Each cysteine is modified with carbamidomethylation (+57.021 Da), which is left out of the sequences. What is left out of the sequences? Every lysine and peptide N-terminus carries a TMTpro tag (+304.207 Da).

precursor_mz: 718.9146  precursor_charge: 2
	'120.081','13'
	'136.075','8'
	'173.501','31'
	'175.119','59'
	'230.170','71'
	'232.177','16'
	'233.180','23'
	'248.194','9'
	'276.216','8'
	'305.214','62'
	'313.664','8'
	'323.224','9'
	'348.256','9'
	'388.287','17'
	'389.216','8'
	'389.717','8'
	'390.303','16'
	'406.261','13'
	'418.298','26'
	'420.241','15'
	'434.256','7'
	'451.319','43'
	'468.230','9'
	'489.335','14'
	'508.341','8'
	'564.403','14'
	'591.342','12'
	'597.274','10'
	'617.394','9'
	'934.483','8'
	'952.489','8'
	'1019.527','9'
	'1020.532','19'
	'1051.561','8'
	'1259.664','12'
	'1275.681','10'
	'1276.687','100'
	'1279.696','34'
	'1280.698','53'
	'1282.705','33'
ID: LAQCSSVVIR
How sure: very likely
Explained intensity: 23%
Bonds covered: 4 of 9
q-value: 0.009
Measured neutral mass: 1435.815 Da
Order not fixed by the main ion series: C4-I9
Identified fragments:
* 175.119 = y1
* 305.214 = intact tag
* 390.303 = a1
* 418.298 = b1
* 489.335 = b2
* 617.394 = b3
* 1019.527 = y9

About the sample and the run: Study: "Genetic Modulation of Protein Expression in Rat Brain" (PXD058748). Source species: Rattus norvegicus. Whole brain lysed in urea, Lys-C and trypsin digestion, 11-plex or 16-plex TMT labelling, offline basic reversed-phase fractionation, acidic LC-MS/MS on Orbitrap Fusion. Conditions of this sample: material: whole brain. The digestion used trypsin. Note that the data were acquired on Orbitrap Fusion with HCD fragmentation.